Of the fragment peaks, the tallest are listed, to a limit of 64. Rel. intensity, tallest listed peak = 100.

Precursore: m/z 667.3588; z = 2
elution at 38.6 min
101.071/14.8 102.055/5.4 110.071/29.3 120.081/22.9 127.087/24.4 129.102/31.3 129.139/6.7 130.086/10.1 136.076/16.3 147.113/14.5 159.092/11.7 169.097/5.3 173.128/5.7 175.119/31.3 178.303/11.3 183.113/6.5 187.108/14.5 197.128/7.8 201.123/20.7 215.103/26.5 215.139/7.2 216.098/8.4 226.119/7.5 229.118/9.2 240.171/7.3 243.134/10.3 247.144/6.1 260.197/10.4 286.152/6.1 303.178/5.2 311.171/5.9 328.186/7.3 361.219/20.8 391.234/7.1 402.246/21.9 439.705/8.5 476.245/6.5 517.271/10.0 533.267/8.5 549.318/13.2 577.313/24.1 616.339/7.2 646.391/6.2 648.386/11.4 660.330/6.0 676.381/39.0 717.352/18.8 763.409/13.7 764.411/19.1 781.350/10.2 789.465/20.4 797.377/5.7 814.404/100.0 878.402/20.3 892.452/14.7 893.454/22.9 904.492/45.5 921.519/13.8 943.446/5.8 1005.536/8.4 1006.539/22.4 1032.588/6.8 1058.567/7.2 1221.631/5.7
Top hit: LSQLEFVDVQR (0.99)
Theoretical neutral mass: 1332.7038 Da
Error: -0.5 ppm
Intensity explained: 21%
Backbone bonds with an ion: 9 of 10
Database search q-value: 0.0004
Measured neutral mass: 1332.703 Da
Explained peaks: 101.07 [immonium Q], 102.06 [immonium E], 120.08 [immonium F], 173.13 [a2], 175.12 [y1], 183.11 [b2-H2O], 201.12 [b2], 286.15 [y2-NH3], 303.18 [y2], 311.17 [b3-H2O], 402.25 [y3], 517.27 [y4], 616.34 [y5], 763.41 [y6], 892.45 [y7], 1005.54 [y8]

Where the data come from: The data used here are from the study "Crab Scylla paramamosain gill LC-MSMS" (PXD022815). The material is from Scylla paramamosain. Enzymatic digestion was performed using trypsin. Tandem mass spectra were obtained on Orbitrap Fusion Lumos by means of HCD fragmentation.